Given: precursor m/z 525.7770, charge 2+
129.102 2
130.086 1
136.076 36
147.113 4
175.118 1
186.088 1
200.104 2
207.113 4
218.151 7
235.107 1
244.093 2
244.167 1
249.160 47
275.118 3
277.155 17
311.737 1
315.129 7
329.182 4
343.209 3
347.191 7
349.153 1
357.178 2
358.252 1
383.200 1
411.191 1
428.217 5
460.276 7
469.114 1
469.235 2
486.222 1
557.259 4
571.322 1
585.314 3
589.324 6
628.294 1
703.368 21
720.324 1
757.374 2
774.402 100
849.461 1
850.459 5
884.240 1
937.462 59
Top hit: IYANELEAK (confidence 99%)
Elemental formula: C47H75N11O16
Calculated monoisotopic mass: 1049.5393 Da
Precursor error: +0.1 ppm
Intensity explained: 91%
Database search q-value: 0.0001
Peak identities:
129.102 2 y1-H2O
130.086 1 y1-NH3
136.076 36 Imm-Y
147.113 4 y1
175.118 1 unknown
186.088 1 int AN
200.104 2 unknown
207.113 4 int YA-CO
218.151 7 y2
235.107 1 int YA
244.093 2 int NE
244.167 1 unknown
249.160 47 a2
275.118 3 unknown
277.155 17 b2
311.737 1 unknown
315.129 7 int ANE
329.182 4 y3-H2O
343.209 3 unknown
347.191 7 y3
349.153 1 int YAN
357.178 2 int NEL
358.252 1 unknown
383.200 1 unknown
411.191 1 unknown
428.217 5 int ANEL
460.276 7 y4
469.114 1 unknown
469.235 2 y8^2
486.222 1 int NELE
557.259 4 unknown
571.322 1 unknown
585.314 3 unknown
589.324 6 y5
628.294 1 unknown
703.368 21 y6
720.324 1 unknown
757.374 2 y7-NH3
774.402 100 y7
849.461 1 unknown
850.459 5 unknown
884.240 1 unknown
937.462 59 y8

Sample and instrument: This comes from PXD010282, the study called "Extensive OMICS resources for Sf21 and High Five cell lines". The study's record names Spodoptera frugiperda and Trichoplusia ni. Recorded for this sample: strain: High Five; material: cells; extract: tryptic peptides, high pH reversed-phase prefractionated; method: MaxQuant Andromeda peak list, HCD FTMS. Proteins were digested with trypsin. Fragment peaks have been charge-reduced to 1+ wherever their charge could be determined.